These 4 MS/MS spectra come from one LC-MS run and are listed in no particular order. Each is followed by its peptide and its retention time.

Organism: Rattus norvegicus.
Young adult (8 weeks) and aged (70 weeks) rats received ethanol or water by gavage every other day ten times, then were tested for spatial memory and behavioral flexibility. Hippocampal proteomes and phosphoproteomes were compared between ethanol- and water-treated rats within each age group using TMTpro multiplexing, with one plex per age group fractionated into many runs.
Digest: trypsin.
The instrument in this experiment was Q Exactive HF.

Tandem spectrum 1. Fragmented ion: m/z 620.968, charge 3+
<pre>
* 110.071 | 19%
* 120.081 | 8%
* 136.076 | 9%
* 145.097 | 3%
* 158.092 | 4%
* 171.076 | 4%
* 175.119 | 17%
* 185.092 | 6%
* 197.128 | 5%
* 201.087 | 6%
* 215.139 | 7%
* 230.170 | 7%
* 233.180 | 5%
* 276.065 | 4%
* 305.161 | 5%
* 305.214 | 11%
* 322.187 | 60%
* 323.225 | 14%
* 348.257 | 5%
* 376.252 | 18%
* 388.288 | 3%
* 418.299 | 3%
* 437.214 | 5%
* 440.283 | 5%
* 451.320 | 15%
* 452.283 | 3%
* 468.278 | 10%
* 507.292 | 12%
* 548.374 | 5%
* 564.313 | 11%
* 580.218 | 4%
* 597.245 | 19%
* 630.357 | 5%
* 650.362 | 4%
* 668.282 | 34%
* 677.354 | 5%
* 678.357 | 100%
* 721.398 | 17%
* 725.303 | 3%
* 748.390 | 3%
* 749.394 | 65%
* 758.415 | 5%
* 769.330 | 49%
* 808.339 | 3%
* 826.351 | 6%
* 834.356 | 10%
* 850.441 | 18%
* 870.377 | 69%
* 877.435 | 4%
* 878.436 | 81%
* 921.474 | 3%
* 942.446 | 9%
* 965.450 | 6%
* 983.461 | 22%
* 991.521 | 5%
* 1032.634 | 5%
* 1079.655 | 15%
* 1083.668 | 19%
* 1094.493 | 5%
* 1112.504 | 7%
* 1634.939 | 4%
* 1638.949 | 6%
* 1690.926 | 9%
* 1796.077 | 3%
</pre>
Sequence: [TMTpro]-AMGGGAELTTAC[Carbamidomethyl]DFR, near certain
What each peak is: {"175.119": "y1", "322.187": "y2", "437.214": "y3", "597.245": "y4", "668.282": "y5", "769.330": "y6", "870.377": "y7", "983.461": "y8", "1112.504": "y9", "376.252": "b1", "507.292": "b2", "564.313": "b3", "678.357": "b5", "749.394": "b6", "878.436": "b7", "991.521": "b8", "158.092": "y1-NH3", "305.161": "y2-NH3", "580.218": "y4-NH3", "965.450": "y8-H2O", "1094.493": "y9-H2O", "348.257": "a1", "650.362": "a5", "721.398": "a6", "850.441": "a7", "197.128": "int LT-H2O", "201.087": "int AE", "215.139": "int LT", "276.065": "int C[Carbamidomethyl]D", "120.081": "imm(F)", "305.214": "tag ion"}
Eluted at 58.1 min

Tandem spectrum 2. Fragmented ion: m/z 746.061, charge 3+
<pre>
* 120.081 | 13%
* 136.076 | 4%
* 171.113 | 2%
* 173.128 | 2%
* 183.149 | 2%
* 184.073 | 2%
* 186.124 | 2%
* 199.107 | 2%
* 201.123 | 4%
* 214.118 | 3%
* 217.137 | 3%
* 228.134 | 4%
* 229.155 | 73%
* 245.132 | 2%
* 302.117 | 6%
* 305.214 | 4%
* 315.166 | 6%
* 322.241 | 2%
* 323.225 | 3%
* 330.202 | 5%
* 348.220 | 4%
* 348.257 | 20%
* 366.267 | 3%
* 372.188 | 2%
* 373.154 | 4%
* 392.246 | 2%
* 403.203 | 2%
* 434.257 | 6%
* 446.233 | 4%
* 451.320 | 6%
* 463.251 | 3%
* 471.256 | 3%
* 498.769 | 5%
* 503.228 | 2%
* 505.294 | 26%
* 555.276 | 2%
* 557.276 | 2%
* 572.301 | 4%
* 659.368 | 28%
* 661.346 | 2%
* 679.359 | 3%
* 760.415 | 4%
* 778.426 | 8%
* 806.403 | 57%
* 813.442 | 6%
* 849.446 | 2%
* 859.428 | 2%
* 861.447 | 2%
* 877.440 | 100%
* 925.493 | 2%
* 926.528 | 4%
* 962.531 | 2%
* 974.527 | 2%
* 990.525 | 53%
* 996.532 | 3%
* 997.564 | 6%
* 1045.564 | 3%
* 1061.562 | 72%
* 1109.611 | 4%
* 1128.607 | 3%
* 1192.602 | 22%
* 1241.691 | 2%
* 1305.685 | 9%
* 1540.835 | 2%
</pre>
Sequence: [TMTpro]-EAPGM[Oxidation]ALAMLMGSLNVTPL, very likely; [TMTpro]-EAP[Oxidation]GMALAMLMGSLNVTPL, long shot
What each peak is (best match): {"229.155": "y2", "330.202": "y3", "434.257": "b1", "505.294": "b2", "659.368": "b4", "806.403": "b5", "877.440": "b6", "990.525": "b7", "1061.562": "b8", "1192.602": "b9", "1305.685": "b10", "813.442": "b6-CH4SO", "859.428": "b6-H2O", "926.528": "b7-CH4SO", "997.564": "b8-CH4SO", "1128.607": "b9-CH4SO", "1241.691": "b10-CH4SO", "849.446": "a6", "962.531": "a7", "171.113": "int TP-CO", "173.128": "int SL-CO", "186.124": "int NV-CO", "199.107": "int TP", "201.123": "int SL", "214.118": "int NV", "217.137": "int ML-CO", "228.134": "int LN", "245.132": "int ML", "302.117": "int PGM[Oxidation]", "315.166": "int SLN", "372.188": "int GSLN", "373.154": "int APGM[Oxidation]", "403.203": "int M[Oxidation]ALA", "557.276": "int PGM[Oxidation]ALA", "305.214": "tag ion"}
Eluted at 107.6 min

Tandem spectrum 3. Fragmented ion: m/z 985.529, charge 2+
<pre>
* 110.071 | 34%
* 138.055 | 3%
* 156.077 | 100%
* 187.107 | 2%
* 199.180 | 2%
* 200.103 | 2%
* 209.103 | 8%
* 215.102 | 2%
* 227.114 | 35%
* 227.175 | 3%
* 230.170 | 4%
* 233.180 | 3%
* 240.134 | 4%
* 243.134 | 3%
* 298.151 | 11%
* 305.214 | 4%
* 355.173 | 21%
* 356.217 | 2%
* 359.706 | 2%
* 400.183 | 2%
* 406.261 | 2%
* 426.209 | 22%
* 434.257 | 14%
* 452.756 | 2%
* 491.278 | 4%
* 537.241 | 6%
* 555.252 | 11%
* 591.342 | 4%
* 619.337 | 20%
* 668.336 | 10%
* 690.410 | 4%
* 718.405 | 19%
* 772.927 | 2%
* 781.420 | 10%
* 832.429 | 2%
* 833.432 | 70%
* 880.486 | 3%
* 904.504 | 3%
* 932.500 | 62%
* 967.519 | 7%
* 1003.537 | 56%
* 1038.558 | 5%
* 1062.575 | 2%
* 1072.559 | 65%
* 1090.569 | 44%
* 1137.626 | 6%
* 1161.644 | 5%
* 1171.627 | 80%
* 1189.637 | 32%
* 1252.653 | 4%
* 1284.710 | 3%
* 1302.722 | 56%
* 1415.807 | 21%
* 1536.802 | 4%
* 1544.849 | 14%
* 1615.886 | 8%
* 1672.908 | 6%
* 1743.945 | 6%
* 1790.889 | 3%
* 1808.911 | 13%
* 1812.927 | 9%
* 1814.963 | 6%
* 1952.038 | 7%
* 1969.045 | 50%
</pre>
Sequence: [TMTpro]-EGQVDVASVLLEAGAAH, near certain
What each peak is: {"156.077": "y1", "227.114": "y2", "298.151": "y3", "355.173": "y4", "426.209": "y5", "555.252": "y6", "668.336": "y7", "781.420": "y8", "880.486": "y9", "967.519": "y10", "1038.558": "y11", "1137.626": "y12", "1252.653": "y13", "1536.802": "y16", "434.257": "b1", "491.278": "b2", "619.337": "b3", "718.405": "b4", "833.432": "b5", "932.500": "b6", "1003.537": "b7", "1090.569": "b8", "1189.637": "b9", "1302.722": "b10", "1415.807": "b11", "1544.849": "b12", "1615.886": "b13", "1672.908": "b14", "1743.945": "b15", "209.103": "y2-H2O", "537.241": "y6-H2O", "1072.559": "b8-H2O", "1171.627": "b9-H2O", "1284.710": "b10-H2O", "406.261": "a1", "591.342": "a3", "690.410": "a4", "904.504": "a6", "1062.575": "a8", "1161.644": "a9", "187.107": "int SV", "199.180": "int LL-CO", "200.103": "int AGA", "215.102": "int VD", "227.175": "int LL", "243.134": "int LE", "356.217": "int LLE", "400.183": "int GQVD", "110.071": "imm(H)", "305.214": "tag ion"}
Eluted at 88.3 min

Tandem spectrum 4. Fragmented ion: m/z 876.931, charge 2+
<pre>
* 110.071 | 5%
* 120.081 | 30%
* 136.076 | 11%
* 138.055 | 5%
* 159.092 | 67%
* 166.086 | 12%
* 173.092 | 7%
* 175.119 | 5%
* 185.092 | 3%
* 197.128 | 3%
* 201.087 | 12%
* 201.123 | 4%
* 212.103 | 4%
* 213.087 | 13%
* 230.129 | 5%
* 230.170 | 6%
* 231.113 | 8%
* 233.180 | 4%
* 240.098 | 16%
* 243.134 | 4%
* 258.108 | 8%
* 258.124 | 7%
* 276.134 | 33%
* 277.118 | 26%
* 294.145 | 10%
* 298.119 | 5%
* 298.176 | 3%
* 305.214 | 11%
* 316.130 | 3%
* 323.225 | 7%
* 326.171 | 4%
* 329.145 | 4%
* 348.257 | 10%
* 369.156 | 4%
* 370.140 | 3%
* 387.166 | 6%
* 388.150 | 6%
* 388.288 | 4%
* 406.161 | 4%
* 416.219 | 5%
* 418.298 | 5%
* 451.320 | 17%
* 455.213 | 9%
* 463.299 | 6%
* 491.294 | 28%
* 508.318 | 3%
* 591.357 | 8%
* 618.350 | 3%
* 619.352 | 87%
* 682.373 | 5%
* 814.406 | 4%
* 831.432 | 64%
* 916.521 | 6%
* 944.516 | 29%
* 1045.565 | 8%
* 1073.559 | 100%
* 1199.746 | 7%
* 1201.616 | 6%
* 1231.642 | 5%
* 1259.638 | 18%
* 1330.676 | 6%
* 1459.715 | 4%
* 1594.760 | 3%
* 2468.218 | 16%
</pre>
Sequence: [TMTpro]-WQPDIEWAEQF, near certain
What each peak is: {"166.086": "y1", "294.145": "y2", "491.294": "b1", "619.352": "b2", "831.432": "b4", "944.516": "b5", "1073.559": "b6", "1259.638": "b7", "1330.676": "b8", "1459.715": "b9", "276.134": "y2-H2O", "277.118": "y2-NH3", "406.161": "y3-NH3", "814.406": "b4-NH3", "463.299": "a1", "591.357": "a2", "916.521": "a5", "1045.565": "a6", "1231.642": "a7", "173.092": "int AE-CO", "185.092": "int PD-CO", "201.087": "int AE", "213.087": "int PD", "230.129": "int WA-CO", "240.098": "int EQ-H2O", "243.134": "int IE", "258.108": "int EQ", "258.124": "int WA", "298.119": "int EW-H2O", "316.130": "int EW", "326.171": "int PDI", "329.145": "int AEQ", "369.156": "int EWA-H2O", "387.166": "int EWA", "455.213": "int PDIE", "120.081": "imm(F)", "159.092": "imm(W)", "305.214": "tag ion"}
Eluted at 102.4 min